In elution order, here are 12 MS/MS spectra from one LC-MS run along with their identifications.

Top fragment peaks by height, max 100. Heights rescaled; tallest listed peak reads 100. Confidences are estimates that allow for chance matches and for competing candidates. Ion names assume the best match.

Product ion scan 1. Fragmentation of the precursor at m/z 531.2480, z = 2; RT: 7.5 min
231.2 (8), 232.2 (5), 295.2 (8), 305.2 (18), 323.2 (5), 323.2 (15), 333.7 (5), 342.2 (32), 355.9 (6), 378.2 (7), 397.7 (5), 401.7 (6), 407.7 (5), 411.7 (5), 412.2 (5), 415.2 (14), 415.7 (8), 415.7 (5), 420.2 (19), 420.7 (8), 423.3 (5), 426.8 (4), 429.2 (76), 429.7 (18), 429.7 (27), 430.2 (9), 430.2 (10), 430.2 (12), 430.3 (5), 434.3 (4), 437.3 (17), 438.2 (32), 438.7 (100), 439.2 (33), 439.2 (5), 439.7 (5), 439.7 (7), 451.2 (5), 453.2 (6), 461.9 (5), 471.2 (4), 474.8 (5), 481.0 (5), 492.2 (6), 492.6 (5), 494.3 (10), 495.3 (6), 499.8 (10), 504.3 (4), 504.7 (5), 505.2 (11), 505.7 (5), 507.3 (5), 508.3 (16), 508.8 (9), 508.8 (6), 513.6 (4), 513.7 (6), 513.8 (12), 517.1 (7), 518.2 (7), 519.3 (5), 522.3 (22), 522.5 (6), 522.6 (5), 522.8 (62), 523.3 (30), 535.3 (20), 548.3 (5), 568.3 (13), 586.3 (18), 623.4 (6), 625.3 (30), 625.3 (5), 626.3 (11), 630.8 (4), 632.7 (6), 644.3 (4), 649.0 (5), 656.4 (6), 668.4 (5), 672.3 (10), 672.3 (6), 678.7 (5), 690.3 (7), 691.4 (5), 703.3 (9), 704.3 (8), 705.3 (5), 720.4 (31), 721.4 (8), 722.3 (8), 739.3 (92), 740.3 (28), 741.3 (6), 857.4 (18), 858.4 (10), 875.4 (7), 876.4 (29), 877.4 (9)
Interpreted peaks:
342.2	y2+
471.2	y3+
568.3	y4+
625.3	y5+
739.3	y6+
876.4	y7+
438.7	y7++
323.2	b3+
437.3	b4+
494.3	b5+
720.4	b7+
857.4	b8+
429.2	b8++
453.2	y3-H2O+
722.3	y6-NH3+
305.2	b3-H2O+
420.2	b4-NH3+
703.3	b7-NH3+
295.2	a3+
522.3	prec-H2O++
740.3	y6+ isotope
877.4	y7+ isotope
Possible peptides:
* GKHNGPEHW | confident
Chemical formula: C47H64N16O13 | Precursor neutral mass: 1060.481 Da

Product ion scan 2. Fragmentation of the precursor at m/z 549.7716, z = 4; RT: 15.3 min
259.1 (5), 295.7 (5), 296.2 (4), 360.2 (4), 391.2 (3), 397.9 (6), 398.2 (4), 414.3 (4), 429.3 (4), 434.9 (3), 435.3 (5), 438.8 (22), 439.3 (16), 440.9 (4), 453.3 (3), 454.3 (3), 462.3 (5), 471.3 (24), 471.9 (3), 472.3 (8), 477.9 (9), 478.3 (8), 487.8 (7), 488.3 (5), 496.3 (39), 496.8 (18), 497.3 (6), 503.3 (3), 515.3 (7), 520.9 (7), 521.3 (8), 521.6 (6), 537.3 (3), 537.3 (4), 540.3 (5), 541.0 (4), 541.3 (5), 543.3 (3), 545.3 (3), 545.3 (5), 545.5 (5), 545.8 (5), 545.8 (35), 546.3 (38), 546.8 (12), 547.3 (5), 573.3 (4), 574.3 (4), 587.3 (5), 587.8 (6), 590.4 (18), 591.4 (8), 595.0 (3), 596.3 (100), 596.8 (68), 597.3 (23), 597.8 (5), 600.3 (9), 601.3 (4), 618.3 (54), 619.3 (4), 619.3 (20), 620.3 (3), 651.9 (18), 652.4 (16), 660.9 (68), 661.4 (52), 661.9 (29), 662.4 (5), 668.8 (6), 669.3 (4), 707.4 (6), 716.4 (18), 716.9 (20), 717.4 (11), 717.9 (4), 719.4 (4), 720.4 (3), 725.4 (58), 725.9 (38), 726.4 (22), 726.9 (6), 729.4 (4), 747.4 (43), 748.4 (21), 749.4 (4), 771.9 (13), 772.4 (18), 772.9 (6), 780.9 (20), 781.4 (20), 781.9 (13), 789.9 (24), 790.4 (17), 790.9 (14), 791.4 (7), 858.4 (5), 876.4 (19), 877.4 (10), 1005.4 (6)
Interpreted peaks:
496.3	y8++
545.8	y9++
596.3	y10++
725.4	y12++
789.9	y13++
414.3	b4+
471.3	b5+
618.3	b6+
747.4	b7+
1005.4	b9+
503.3	b9++
716.4	y12-H2O++
780.9	y13-H2O++
453.3	b5-H2O+
454.3	b5-NH3+
600.3	b6-H2O+
729.4	b7-H2O+
590.4	a6+
438.8	b8++ or y7++
651.9	b12-H2O++ or y11-H2O++
660.9	y11++ or b12++
876.4	b8+ or y7+
619.3	b6+ isotope
748.4	b7+ isotope
Possible peptides:
* KVGEGFEEETVDGRKC(cam)RSL | confident
Chemical formula: C91H150N28O33S | Source protein: Cellular retinoic acid-binding protein 1 (CRABP1, P29762) | Residues: 67-85 | Precursor neutral mass: 2195.057 Da

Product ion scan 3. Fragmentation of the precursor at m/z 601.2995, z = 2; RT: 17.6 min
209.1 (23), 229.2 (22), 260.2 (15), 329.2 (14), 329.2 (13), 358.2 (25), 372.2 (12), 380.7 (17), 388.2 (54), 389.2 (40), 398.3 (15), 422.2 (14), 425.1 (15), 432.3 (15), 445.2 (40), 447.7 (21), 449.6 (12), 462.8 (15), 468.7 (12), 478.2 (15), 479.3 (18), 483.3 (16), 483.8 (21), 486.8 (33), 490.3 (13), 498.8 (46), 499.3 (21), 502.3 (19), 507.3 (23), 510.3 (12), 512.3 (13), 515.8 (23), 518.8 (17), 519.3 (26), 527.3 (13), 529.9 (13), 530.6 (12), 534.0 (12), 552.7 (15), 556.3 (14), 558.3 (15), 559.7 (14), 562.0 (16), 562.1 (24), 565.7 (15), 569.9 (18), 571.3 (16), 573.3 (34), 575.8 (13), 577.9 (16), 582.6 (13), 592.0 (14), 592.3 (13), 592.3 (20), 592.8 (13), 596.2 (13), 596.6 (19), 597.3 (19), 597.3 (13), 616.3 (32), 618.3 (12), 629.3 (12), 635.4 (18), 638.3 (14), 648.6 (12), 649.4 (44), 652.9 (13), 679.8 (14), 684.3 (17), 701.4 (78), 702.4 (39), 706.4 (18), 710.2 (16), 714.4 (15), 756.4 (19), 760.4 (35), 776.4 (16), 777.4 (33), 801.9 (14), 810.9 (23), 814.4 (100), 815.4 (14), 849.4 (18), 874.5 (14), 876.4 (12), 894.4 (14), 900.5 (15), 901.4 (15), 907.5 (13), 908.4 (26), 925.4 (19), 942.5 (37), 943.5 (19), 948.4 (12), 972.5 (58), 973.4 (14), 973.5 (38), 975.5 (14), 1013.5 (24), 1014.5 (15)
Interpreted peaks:
445.2	y4+
573.3	y5+
701.4	y6+
814.4	y7+
942.5	y8+
1013.5	y9+
260.2	b3+
388.2	b4+
629.3	b6+
894.4	b8+
556.3	y5-NH3+
684.3	y6-NH3+
925.4	y8-NH3+
876.4	b8-H2O+
948.4	b9-NH3+
592.3	prec-H2O++
702.4	y6+ isotope
815.4	y7+ isotope
943.5	y8+ isotope
1014.5	y9+ isotope
Possible peptides:
* TSAQLQQHAAF | confident
Chemical formula: C52H80N16O17 | Source protein: Muscleblind-like protein 2 (MBNL2, Q5VZF2) | Residues: 306-316 | Precursor neutral mass: 1200.584 Da

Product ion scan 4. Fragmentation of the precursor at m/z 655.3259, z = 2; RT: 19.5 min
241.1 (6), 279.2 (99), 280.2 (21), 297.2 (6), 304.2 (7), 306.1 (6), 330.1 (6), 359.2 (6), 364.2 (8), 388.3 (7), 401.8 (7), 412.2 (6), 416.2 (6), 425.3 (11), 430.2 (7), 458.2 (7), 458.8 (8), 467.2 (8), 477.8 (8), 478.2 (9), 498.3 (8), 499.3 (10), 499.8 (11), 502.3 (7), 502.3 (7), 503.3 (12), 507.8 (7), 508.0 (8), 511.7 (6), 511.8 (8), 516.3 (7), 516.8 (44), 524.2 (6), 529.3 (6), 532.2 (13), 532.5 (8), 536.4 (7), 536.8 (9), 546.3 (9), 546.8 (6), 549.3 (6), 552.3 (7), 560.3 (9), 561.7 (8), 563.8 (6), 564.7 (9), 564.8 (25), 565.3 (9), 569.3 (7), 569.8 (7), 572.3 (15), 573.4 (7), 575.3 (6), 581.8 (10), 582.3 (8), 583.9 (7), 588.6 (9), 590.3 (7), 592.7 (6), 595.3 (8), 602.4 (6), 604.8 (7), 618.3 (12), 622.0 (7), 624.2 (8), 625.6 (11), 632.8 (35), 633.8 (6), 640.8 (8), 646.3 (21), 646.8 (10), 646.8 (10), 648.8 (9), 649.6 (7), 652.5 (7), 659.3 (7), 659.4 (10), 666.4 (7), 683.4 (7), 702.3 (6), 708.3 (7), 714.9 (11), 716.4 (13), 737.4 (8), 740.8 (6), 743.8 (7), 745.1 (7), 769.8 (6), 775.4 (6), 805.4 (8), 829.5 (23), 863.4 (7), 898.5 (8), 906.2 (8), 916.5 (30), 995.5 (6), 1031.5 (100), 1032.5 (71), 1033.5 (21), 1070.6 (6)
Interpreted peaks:
279.2	y2+
708.3	y7+
388.3	b3+
503.3	b4+
602.4	b5+
659.4	b6+
716.4	b7+
829.5	b8+
916.5	b9+
458.8	b9++
1031.5	b10+
564.8	b11++
898.5	b9-H2O+
646.3	prec-H2O++
1032.5	b10+ isotope
Possible peptides:
* KKMDVGGLSDPY | confident
Chemical formula: C57H92N14O19S | Precursor neutral mass: 1308.637 Da

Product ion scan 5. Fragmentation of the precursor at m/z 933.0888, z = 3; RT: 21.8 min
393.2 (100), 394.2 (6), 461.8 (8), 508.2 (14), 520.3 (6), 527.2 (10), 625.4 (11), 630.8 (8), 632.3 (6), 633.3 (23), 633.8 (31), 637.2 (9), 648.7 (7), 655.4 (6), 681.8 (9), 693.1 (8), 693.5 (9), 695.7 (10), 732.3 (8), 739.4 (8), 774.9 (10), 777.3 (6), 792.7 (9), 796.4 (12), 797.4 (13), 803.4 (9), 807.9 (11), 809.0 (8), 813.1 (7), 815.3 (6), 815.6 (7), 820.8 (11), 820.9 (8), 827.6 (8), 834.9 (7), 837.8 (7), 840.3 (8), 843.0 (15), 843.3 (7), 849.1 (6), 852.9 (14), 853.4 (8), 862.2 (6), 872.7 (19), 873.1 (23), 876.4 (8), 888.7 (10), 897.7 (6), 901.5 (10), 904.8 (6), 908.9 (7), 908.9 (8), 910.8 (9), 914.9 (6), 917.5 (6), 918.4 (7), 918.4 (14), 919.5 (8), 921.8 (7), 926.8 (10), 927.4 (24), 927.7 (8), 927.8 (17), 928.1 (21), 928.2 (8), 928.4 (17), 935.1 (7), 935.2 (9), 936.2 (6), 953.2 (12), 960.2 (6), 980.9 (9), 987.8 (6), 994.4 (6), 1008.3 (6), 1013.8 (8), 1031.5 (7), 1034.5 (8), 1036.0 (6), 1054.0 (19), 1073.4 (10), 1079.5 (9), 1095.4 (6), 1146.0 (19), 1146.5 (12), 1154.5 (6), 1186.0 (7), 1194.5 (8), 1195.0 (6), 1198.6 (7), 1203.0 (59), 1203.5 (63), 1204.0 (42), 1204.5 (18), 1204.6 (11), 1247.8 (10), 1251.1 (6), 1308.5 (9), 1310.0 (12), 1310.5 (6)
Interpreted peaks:
393.2	y3+
508.2	y4+
633.3	b11++
681.8	b12++
739.4	b13++
796.4	b14++
852.9	b15++
630.8	b17+++
1031.5	b19++
1146.0	b21++
1203.5	b22++
1308.5	b24++
927.4	prec-H2O+++
394.2	y3+ isotope
Possible peptides:
* KPSDEHKTDLNPDNLQGGDDLDPNY | confident
Chemical formula: C117H177N33O47 | Source protein: Creatine kinase B-type (CKB, P12277) | Residues: 101-125 | Precursor neutral mass: 2796.245 Da

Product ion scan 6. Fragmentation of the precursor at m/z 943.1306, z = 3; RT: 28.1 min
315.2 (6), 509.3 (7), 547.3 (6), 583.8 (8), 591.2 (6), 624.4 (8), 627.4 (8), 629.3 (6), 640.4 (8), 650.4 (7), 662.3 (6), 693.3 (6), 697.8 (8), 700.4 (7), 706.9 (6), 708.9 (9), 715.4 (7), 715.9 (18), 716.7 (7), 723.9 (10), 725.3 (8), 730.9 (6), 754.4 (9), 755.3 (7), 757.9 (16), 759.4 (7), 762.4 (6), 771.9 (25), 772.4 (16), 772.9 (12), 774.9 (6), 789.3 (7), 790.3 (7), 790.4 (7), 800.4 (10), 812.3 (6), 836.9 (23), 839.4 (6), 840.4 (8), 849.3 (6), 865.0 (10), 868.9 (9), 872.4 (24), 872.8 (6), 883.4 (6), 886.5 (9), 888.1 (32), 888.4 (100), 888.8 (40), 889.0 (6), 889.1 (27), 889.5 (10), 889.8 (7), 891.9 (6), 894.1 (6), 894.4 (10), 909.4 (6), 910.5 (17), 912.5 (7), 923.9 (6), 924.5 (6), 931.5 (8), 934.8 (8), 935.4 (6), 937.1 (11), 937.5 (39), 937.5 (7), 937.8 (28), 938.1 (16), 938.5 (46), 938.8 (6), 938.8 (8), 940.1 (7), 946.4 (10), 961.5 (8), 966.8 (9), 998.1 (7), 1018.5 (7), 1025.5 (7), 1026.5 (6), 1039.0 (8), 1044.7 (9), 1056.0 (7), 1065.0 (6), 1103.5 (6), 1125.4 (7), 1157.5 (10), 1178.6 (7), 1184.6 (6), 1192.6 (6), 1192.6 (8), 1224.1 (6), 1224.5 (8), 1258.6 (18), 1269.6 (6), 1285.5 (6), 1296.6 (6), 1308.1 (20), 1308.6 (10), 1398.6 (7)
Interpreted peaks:
509.3	y4+
910.5	y8+
1025.5	y9+
1285.5	y11+
1398.6	y12+
1192.6	y20++
1308.1	y22++
872.4	y22+++
315.2	b3+
715.4	b12++
771.9	b13++
1039.0	b18++
1224.5	b21++
888.4	b23+++
924.5	b8-H2O+
1258.6	b22-H2O++
937.5	prec-H2O+++
1026.5	y9+ isotope
Possible peptides:
* NVTEQEKIDKLMIEMDGTENKSKF | fairly confident
Chemical formula: C120H199N31O43S2 | Source protein: Alpha-enolase (ENO1, P06733) | Residues: 83-106 | Precursor neutral mass: 2826.370 Da

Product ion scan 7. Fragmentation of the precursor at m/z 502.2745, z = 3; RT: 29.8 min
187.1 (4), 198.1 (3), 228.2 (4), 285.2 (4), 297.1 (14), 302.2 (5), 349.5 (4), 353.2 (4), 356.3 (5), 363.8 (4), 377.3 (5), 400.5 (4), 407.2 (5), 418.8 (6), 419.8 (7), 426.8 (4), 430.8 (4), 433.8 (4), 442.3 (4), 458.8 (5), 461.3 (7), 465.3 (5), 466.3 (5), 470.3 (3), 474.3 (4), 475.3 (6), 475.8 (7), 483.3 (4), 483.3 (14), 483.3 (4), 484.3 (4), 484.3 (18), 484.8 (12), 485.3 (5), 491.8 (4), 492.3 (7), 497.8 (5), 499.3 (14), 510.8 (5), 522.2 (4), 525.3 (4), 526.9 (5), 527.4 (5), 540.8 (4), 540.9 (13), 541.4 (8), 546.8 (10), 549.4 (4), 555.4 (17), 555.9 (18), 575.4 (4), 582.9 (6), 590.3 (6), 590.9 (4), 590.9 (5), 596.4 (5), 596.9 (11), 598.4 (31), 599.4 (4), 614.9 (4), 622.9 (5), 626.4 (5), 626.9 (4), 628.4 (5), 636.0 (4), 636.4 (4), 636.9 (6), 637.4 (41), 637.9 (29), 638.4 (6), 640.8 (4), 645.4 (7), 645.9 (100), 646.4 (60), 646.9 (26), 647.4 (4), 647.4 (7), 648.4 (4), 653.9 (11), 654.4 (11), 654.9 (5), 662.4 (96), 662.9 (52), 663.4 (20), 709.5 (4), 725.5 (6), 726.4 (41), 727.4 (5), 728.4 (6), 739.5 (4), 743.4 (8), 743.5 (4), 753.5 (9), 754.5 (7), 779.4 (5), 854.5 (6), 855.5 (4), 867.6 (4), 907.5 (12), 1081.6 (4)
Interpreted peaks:
297.1	y2+
779.4	y6+
907.5	y7+
645.9	y11++
442.3	b4+
499.3	b5+
598.4	b6+
726.4	b7+
854.5	b8+
484.3	b9++
540.9	b10++
662.4	b12++
187.1	a2+
599.4	b6+ isotope
727.4	b7+ isotope
855.5	b8+ isotope
Possible peptides:
* DVARGVQKILQDY | confident
Chemical formula: C66H109N19O21 | Source protein: ATP synthase F(1) complex subunit beta, mitochondrial (ATP5F1B, P06576) | Residues: 419-431 | Precursor neutral mass: 1503.802 Da

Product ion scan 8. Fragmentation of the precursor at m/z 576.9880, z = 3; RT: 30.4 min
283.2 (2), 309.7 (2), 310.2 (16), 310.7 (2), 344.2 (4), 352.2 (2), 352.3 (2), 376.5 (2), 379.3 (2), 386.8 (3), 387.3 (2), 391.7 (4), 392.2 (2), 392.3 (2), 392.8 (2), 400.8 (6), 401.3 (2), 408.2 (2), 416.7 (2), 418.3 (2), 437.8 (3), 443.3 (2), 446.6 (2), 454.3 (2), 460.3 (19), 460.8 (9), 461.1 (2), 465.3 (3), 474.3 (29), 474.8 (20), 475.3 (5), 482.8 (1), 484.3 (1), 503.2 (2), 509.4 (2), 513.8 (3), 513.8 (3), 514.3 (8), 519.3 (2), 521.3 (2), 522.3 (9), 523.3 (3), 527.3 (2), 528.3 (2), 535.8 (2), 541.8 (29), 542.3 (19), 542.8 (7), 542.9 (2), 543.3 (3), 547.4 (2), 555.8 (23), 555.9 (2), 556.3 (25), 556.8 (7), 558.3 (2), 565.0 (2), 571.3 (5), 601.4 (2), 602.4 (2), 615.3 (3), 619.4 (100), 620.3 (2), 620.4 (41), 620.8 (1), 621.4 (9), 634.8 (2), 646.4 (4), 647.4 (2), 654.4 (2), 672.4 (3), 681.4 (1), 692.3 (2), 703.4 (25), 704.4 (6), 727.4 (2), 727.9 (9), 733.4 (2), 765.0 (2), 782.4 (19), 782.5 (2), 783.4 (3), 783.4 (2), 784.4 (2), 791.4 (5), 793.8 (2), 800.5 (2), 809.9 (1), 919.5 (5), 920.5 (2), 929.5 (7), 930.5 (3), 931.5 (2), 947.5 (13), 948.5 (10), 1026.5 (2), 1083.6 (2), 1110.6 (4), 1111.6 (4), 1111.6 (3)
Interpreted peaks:
522.3	y4+
619.4	y5+
310.2	y5++
929.5	y7+
513.8	y8++
542.3	y9++
791.4	y13++
646.4	b5+
703.4	b6+
352.3	b6++
400.8	b7++
947.5	b8+
474.3	b8++
1110.6	b9+
555.8	b9++
601.4	y5-H2O+
523.3	y4+ isotope
620.3	y5+ isotope
647.4	b5+ isotope
704.4	b6+ isotope
948.5	b8+ isotope
Possible peptides:
* FKRTLGPFYPSRLF | confident
Chemical formula: C85H125N21O18 | Source protein: Alpha-crystallin A chain (CRYAA, P02489) | Residues: 10-23 | Precursor neutral mass: 1727.942 Da

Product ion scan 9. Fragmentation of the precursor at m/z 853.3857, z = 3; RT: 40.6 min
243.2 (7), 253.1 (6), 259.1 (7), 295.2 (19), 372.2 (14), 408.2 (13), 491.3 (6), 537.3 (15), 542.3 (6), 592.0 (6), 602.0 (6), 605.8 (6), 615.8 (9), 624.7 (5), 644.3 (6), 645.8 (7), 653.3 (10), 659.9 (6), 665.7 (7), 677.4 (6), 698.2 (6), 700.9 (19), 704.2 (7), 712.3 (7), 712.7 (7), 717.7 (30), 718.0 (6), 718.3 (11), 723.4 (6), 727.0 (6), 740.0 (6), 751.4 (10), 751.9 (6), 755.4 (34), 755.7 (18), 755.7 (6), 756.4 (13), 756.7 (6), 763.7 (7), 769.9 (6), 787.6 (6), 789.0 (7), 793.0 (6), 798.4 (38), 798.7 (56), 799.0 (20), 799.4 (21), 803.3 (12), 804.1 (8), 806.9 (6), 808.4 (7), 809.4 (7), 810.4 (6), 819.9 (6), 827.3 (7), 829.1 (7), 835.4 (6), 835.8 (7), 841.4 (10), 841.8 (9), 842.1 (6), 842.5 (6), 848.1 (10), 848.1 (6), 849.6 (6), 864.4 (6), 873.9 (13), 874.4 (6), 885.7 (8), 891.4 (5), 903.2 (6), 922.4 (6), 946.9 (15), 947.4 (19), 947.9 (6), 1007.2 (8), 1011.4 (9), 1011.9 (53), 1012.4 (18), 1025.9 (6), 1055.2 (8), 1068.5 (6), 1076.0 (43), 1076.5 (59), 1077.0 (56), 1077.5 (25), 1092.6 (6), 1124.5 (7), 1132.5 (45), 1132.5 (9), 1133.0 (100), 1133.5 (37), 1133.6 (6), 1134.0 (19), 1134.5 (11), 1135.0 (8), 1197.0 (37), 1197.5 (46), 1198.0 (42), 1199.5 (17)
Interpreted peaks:
295.2	y2+
408.2	y3+
537.3	y4+
803.3	b7+
615.8	b11++
644.3	b12++
700.9	b13++
751.4	b14++
873.9	b16++
947.4	b17++
1011.9	b18++
1076.5	b19++
717.7	b19+++
1133.0	b20++
755.4	b20+++
1197.5	b21++
798.7	b21+++
Possible peptides:
* DNSRSNEGKLEGLTDEFEELEF | confident
Chemical formula: C108H164N28O44 | Source protein: Acidic leucine-rich nuclear phosphoprotein 32 family member A (ANP32A, P39687) | Residues: 25-46 | Precursor neutral mass: 2557.135 Da

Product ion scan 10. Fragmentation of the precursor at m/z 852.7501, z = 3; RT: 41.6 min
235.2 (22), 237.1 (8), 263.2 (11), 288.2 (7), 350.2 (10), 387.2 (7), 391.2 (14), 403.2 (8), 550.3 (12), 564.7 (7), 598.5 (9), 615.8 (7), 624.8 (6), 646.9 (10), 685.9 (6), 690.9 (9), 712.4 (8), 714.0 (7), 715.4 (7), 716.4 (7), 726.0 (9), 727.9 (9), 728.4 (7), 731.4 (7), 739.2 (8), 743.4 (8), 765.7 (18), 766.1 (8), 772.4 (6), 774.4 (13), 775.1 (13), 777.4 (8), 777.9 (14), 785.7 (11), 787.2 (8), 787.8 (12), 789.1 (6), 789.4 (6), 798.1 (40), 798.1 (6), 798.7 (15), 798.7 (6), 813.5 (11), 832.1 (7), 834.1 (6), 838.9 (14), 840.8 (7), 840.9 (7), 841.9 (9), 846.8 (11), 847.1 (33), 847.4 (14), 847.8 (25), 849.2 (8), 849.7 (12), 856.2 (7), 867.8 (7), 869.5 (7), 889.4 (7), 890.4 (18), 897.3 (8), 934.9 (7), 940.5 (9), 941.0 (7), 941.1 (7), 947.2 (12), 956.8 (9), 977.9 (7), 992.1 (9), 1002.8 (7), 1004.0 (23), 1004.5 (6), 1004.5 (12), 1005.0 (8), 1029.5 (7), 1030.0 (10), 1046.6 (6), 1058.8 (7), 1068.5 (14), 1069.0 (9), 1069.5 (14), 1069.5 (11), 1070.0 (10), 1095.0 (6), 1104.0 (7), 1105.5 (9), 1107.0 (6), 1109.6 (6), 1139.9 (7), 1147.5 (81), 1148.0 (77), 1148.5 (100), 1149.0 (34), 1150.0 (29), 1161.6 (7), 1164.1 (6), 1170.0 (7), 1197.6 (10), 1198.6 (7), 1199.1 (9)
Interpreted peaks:
237.1	y2+
840.9	y15++
940.5	y17++
1004.0	y18++
1068.5	y19++
1104.0	y20++
1147.5	y21++
765.7	y21+++
1197.6	y22++
798.7	y22+++
263.2	b2+
350.2	b3+
550.3	b5+
777.4	b7+
1004.5	b9+
889.4	b16++
774.4	b21+++
798.1	b22+++
391.2	y4-H2O+
403.2	b4-H2O+
235.2	a2+
890.4	y16++ or y8-H2O+
847.1	prec-H2O+++
Possible peptides:
* YVSAEQVVQGMKEAQERLTGDAF | confident
Chemical formula: C110H174N30O38S | Source protein: Thioredoxin domain-containing protein 12 (TXNDC12, O95881) | Residues: 141-163 | Precursor neutral mass: 2555.228 Da

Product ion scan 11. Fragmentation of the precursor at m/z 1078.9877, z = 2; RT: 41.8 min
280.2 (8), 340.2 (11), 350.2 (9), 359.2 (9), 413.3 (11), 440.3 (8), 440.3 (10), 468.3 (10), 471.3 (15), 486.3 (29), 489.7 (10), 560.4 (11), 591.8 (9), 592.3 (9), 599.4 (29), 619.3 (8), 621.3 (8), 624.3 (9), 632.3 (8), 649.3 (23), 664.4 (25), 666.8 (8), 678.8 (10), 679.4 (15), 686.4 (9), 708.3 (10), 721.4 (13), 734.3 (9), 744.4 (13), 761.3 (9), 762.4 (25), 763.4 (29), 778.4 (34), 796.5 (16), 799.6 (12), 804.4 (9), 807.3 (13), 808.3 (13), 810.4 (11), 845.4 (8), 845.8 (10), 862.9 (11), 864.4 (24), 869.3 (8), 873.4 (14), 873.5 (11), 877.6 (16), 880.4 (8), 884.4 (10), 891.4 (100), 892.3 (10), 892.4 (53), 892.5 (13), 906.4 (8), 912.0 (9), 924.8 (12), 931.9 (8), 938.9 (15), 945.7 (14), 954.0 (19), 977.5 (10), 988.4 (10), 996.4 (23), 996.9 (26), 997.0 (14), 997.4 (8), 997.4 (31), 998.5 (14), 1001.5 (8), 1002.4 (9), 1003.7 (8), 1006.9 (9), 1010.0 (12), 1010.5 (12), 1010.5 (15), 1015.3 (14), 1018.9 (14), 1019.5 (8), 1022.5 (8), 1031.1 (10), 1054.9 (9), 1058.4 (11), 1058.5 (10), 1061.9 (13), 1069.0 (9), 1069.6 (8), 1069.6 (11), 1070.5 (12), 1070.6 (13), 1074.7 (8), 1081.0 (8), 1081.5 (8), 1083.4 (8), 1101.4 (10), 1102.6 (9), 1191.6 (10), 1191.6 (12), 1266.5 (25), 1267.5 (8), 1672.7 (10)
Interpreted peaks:
1266.5	y11+
486.3	b5+
599.4	b6+
762.4	b7+
891.4	b8+
988.4	b9+
592.3	y5-NH3+
808.3	y7-H2O+
468.3	b5-H2O+
744.4	b7-H2O+
873.4	b8-H2O+
1083.4	b10-H2O+
734.3	a7+
892.3	b8+ isotope
1267.5	y11+ isotope
Possible peptides:
* VAISDLYEPIDDGC(cam)ESQVF | fairly confident
Chemical formula: C94H141N21O35S | Source protein: Rab GDP dissociation inhibitor alpha (GDI1, P31150) | Residues: 381-399 | Precursor neutral mass: 2155.961 Da

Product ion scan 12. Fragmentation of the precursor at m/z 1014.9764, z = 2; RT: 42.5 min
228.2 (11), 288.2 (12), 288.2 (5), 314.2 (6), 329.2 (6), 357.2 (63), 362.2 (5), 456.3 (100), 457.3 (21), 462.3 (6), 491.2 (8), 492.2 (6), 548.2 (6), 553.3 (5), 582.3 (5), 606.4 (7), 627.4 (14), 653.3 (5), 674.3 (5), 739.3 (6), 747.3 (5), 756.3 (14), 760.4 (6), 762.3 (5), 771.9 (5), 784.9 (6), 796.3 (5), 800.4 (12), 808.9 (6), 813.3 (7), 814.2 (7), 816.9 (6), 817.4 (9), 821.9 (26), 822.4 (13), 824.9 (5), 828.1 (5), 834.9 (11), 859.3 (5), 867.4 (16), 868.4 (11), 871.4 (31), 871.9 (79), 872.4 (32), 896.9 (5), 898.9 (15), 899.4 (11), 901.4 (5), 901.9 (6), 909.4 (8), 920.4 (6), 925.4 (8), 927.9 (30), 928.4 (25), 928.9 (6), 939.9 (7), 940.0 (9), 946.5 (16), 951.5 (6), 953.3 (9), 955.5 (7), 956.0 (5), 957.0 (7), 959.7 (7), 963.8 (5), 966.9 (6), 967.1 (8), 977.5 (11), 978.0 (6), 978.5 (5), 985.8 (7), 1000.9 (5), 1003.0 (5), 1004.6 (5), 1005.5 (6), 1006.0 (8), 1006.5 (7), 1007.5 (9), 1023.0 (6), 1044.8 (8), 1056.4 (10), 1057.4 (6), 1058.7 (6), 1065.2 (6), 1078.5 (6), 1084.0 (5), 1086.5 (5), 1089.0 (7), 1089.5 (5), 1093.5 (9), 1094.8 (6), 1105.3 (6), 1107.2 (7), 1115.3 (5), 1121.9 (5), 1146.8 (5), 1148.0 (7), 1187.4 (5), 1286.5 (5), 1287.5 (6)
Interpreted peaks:
288.2	y3+
228.2	b2+
357.2	b3+
456.3	b4+
553.3	b5+
817.4	b7+
946.5	b8+
1093.5	b9+
800.4	b7-NH3+
928.4	b8-H2O+
329.2	a3+
1006.0	prec-H2O++
457.3	b4+ isotope
Possible peptides:
* NLEVPTYEFTSDDMVIVG | confident
Chemical formula: C90H137N19O32S | Precursor neutral mass: 2027.938 Da

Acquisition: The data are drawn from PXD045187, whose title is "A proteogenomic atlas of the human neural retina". Sample origin: Homo sapiens. Proteogenomic atlas of the healthy human neural retina, combining long-read RNA sequencing, whole-genome sequencing and shotgun proteomics to find novel transcript and protein isoforms. Neural retina from three donors without visual impairment was digested with several proteases to maximise coverage and searched against a custom database of predicted novel open reading frames. Recorded for this sample: material: neural retina; clinical group: healthy (no visual impairment). Proteins were subjected to digestion with chymotrypsin. Instrument: timsTOF Pro 2. Low-resolution MS/MS; allow 0.5 m/z on fragment masses.